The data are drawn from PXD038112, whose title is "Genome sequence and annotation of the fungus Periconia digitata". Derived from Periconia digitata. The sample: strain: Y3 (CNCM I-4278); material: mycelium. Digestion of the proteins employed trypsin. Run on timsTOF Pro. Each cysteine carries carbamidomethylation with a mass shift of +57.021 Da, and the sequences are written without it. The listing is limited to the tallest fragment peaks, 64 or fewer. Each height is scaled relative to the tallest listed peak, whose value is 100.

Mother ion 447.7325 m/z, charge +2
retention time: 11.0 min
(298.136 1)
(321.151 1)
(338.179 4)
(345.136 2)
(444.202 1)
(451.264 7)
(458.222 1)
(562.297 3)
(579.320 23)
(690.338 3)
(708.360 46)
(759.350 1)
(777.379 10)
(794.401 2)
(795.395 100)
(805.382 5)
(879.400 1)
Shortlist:
* VSEQIYR [99%]
Modifications: none | Molecular formula: C39H63N11O13 | Calculated monoisotopic mass: 893.4607 Da | Share of listed intensity explained: 94% | From protein: Mitochondrial phosphate carrier protein (PDIGIT_LOCUS9679, A0A9W4XT27) | Protein's organism: Periconia digitata | Stretches of unproven order: Y6-R7
Peak labels:
b3-H2O	298.136
y2-NH3	321.151
y2	338.179
internal SEQ	345.136
b4	444.202
y3	451.264
internal SEQI	458.222
y4-NH3	562.297
y4	579.320
y5	708.360
y6-H2O	777.379
y6	795.395